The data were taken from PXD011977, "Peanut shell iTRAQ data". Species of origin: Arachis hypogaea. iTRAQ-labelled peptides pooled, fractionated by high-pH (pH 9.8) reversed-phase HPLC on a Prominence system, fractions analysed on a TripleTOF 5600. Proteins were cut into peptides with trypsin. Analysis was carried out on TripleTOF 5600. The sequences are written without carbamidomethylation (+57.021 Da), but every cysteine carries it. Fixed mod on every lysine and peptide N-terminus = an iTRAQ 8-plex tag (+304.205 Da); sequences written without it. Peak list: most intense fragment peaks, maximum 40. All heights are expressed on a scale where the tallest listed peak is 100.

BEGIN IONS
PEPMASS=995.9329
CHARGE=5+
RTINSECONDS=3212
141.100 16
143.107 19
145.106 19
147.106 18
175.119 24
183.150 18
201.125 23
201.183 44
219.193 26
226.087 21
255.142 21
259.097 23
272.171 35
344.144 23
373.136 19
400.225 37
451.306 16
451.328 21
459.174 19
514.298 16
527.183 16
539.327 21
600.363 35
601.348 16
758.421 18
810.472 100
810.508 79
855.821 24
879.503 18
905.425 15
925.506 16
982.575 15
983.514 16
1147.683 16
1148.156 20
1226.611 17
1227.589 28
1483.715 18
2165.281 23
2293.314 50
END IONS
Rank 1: KKPVEISNLNEEVGDAVEDLDDVAEQDEGDPISLQPR
Confidence: 0.90
Modified residues: only the fixed ones
Precursor error: +11.4 ppm
Intensity explained: 38%
Bonds covered: 11 of 36
From protein: Eukaryotic translation initiation factor 2 subunit beta (Ahy_B01g051586, A0A445AMK2)
What each peak is: 175.119 y1+, 272.171 y2+, 400.225 y3+, 810.472 y7+, 925.506 y8+, 1226.611 y11+, 1483.715 y13+, 2165.281 b11+, 1147.683 b12++, 855.821 b15+++, 879.503 b16+++, 255.142 y2-NH3+, 344.144 internal VED, 373.136 internal NEE